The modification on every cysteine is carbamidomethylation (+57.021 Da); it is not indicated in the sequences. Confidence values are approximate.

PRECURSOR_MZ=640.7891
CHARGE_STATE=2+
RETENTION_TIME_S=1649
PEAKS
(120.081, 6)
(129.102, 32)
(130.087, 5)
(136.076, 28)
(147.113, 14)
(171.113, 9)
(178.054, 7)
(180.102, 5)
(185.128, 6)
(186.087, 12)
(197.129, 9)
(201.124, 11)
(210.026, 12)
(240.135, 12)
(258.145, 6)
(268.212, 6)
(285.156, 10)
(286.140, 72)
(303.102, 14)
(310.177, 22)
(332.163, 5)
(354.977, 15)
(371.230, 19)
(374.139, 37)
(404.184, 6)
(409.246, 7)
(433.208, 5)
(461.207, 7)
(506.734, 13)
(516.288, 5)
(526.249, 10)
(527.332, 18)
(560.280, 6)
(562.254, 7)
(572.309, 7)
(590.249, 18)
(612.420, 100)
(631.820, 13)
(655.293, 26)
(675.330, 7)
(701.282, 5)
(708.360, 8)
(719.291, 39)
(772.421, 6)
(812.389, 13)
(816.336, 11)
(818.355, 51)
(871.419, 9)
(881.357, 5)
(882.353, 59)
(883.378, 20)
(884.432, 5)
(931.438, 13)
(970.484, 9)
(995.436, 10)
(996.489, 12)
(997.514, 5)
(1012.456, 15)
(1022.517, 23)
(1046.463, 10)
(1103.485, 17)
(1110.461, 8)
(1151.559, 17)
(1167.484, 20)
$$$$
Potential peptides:
1. LGDLYEEEM[Oxidation]R[Label:13C(6)15N(4)] (99%)
Mods: oxidation on M9 and a heavy SILAC label on R10
Formula: C47[13C]6H83N9[15N]4O21S
Precursor mass error: +0.5 ppm
Share of listed intensity explained: 41%
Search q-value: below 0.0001
Protein match: Vimentin (VIM, P08670)
Location: 146-155
Neutral mass: 1279.564 Da
Order not fixed by the main ion series: none
Fragment assignments: {"185.128": "y1 +R[Label:13C(6)15N(4)]", "332.163": "y2 +M[Oxidation]", "461.207": "y3 +E", "590.249": "y4 +E", "719.291": "y5 +E", "882.353": "y6 +Y", "995.436": "y7 +L", "1110.461": "y8 +D", "1167.484": "y9 +G", "171.113": "b2 +LG", "286.140": "b3 +D", "526.249": "y4-CH4SO", "655.293": "y5-CH4SO", "701.282": "y5-H2O", "818.355": "y6-CH4SO", "931.438": "y7-CH4SO", "1046.463": "y8-CH4SO", "1103.485": "y9-CH4SO", "258.145": "a3", "136.076": "immonium Y"}

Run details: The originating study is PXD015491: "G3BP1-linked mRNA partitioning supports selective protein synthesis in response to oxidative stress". Organism: Homo sapiens. Peptides were generated by digestion with trypsin. Fragment spectra were generated by HCD and measured on Orbitrap Fusion Lumos.